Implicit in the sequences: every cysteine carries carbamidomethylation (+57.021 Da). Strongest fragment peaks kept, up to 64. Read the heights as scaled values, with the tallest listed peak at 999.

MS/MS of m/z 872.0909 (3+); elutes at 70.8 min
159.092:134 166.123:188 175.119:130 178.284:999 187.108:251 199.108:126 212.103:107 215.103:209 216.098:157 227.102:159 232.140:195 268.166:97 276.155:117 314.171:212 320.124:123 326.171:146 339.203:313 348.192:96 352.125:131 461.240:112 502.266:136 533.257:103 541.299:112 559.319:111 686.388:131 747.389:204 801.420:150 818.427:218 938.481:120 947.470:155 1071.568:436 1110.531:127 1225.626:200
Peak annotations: y2 at 276.155, y4 at 533.257, y6 at 747.389, y7 at 818.427, y8 at 947.470, y9 at 1110.531, b2 at 215.103, b3 at 314.171, b4 at 461.240, a2 at 187.108, internal PVA at 268.166, internal EPV at 326.171, internal PVAA at 339.203
ID: DVVFQYEPVAAGLDYEATLQEEK
Assignment confidence: 0.90
PTMs: none
Share of listed intensity explained: 36%
Species: Escherichia coli
Neutral mass: 2613.251 Da
Order not shown by the fragments: D1-V2, Q5-D14, T18-L19, Q20-E21, E22-K23

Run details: The sample was sourced from Escherichia coli. Experimental condition: run type: fraction series; strain: K12; material: affinity pull-down eluate from cell lysate; genotype: SPA-tagged yacL; treatment: anti-FLAG pull-down, bait YacL; extract: sulfo-SDA crosslinked tryptic peptides, peptide size exclusion fraction; fraction: SEC fraction 07. Proteolysis: trypsin. The data come from Orbitrap Fusion Lumos.